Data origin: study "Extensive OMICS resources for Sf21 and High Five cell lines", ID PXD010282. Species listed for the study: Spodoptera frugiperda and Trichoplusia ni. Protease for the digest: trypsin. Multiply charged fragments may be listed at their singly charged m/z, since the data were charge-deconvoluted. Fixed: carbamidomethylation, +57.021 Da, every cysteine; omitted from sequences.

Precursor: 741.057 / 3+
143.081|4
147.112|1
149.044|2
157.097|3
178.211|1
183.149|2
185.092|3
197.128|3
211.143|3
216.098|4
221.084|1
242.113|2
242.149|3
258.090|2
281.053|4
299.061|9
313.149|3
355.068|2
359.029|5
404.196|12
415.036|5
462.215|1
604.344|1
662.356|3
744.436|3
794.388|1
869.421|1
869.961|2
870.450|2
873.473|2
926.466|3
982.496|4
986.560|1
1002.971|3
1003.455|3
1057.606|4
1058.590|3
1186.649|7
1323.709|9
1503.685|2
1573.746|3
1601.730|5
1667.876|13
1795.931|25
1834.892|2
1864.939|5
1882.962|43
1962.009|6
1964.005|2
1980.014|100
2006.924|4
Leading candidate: AAVPSGASTGVHEALELRDNVK [high]
Formula: C94H157N29O33
Theoretical neutral mass: 2220.1499 Da
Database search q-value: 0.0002
Fragment matches:
143.081|4 [b2]
147.112|1 [y1]
149.044|2 [unassigned]
157.097|3 [int. GV]
178.211|1 [unassigned]
183.149|2 [unassigned]
185.092|3 [int. PS]
197.128|3 [int. VP]
211.143|3 [unassigned]
216.098|4 [int. SGA]
221.084|1 [unassigned]
242.113|2 [int. PSG]
242.149|3 [b3]
258.090|2 [unassigned]
281.053|4 [unassigned]
299.061|9 [unassigned]
313.149|3 [int. PSGA]
355.068|2 [unassigned]
359.029|5 [unassigned]
404.196|12 [unassigned]
415.036|5 [unassigned]
462.215|1 [unassigned]
604.344|1 [unassigned]
662.356|3 [y11++]
744.436|3 [y6]
794.388|1 [unassigned]
869.421|1 [unassigned]
869.961|2 [y16++]
870.450|2 [unassigned]
873.473|2 [y7]
926.466|3 [unassigned]
982.496|4 [unassigned]
986.560|1 [y8]
1002.971|3 [unassigned]
1003.455|3 [unassigned]
1057.606|4 [y9]
1058.590|3 [unassigned]
1186.649|7 [y10]
1323.709|9 [y11]
1503.685|2 [unassigned]
1573.746|3 [unassigned]
1601.730|5 [unassigned]
1667.876|13 [y15]
1795.931|25 [y17]
1834.892|2 [unassigned]
1864.939|5 [y18-H2O]
1882.962|43 [y18]
1962.009|6 [y19-H2O]
1964.005|2 [unassigned]
1980.014|100 [y19]
2006.924|4 [unassigned]